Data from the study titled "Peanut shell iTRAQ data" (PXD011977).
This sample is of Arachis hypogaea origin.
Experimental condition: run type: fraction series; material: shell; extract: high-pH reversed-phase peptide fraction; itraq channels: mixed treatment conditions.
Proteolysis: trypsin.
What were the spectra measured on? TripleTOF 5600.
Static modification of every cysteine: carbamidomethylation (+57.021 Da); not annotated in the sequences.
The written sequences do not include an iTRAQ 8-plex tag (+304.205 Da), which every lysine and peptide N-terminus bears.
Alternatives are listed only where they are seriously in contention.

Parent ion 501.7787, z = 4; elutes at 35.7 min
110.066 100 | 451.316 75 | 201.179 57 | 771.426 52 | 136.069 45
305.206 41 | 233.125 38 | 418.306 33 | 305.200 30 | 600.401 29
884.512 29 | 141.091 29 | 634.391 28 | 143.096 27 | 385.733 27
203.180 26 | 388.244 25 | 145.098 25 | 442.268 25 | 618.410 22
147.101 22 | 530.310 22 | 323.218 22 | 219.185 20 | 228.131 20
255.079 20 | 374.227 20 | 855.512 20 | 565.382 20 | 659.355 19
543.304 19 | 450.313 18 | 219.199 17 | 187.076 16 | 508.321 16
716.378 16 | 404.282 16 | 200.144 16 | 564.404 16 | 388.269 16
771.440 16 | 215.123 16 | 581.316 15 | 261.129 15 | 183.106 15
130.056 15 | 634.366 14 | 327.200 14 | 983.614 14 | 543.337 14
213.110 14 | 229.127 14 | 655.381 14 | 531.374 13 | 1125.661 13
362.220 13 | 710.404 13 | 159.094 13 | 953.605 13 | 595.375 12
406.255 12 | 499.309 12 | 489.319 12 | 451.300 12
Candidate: SLEHLLQYGEQNIR (0.90)
Modifications: only the fixed ones; Theoretical neutral mass: 2003.0743 Da; Precursor mass error: +5.7 ppm; Intensity explained: 12%; Backbone bonds with an ion: 8 of 13; Protein match: 26S proteasome non-ATPase regulatory subunit 2 homolog (Ahy_A03g015199, A0A445E060); Residues: 654-667
Interpreted peaks:
530.310: y4+
659.355: y5+
716.378: y6+
634.366: b3+
771.426: b4+
884.512: b5+
499.309: b6++
1125.661: b7+